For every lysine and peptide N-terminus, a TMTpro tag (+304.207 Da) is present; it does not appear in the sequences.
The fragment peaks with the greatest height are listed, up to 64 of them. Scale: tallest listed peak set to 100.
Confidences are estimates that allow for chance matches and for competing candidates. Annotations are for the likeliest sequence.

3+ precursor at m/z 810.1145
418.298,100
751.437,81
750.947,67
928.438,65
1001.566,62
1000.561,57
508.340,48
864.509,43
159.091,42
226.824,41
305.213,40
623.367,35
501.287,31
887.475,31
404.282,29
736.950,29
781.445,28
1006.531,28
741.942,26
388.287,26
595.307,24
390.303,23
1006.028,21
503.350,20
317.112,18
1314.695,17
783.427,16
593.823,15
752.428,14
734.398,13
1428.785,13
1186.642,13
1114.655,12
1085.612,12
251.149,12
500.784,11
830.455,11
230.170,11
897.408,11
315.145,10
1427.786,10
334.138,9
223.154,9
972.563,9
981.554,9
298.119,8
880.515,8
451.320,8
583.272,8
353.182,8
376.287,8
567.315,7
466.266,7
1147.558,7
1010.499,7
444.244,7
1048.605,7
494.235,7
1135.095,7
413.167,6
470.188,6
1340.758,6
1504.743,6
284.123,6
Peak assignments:
- 159.091: immonium W
- 223.154: internal IH-CO
- 251.149: internal IH
- 284.123: internal PGE
- 305.213: cleaved tag
- 315.145: internal WQ
- 390.303: a1
- 413.167: internal PGEE
- 418.298: b1
- 451.320: y1
- 470.188: internal PGEEG
- 494.235: internal HLQD
- 501.287: y6(2+)
- 508.340: y2
- 583.272: internal PGEEGL
- 623.367: y3
- 734.398: y4-NH3
- 830.455: b5
- 864.509: y5
- 887.475: b6
- 972.563: a7
- 1000.561: b7
- 1001.566: y6
- 1006.028: y15(2+)
- 1006.531: y15(2+) isotope
- 1114.655: y7
- 1186.642: b8
- 1314.695: b9
- 1427.786: b10
- 1428.785: y9
Interpretation: LPGEEGLWQIHLQDGK, probability 0.90
Modified residues: only the fixed ones
Error: -7.8 ppm
Bonds covered: 11 of 15
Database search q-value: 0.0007

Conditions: The protease used was trypsin. Spectra from Orbitrap Fusion Lumos.